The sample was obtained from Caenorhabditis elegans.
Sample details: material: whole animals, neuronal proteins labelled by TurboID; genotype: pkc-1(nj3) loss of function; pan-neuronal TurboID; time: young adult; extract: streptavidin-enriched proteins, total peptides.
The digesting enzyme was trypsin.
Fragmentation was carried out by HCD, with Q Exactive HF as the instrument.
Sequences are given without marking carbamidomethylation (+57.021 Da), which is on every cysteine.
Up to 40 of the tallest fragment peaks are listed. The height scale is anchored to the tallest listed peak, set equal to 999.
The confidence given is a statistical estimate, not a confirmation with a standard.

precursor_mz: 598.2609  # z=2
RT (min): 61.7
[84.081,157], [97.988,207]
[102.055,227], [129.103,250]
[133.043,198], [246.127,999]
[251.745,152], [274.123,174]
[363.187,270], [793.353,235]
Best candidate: CLESDEVSEK (confidence 90%)
Mods: only the fixed ones | Formula: C47H78N12O22S | Calculated mass: 1194.5074 Da | Precursor error: -0.2 ppm | Share of listed intensity explained: 87% | Bonds covered: 3 of 9 | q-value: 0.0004 | Protein match: Ubiquitin carboxyl-terminal hydrolase 14 (usp-14, Q17361) | Species: Caenorhabditis elegans | Neutral mass: 1194.507 Da | Residues the ladder does not order: C1-L2, S4-V7, S8-K10
Matched peaks:
246.127  a2
363.187  y3
129.103  y1-H2O
793.353  y7
102.055  E immonium
133.043  a1
274.123  b2
84.081  K-NH3 immonium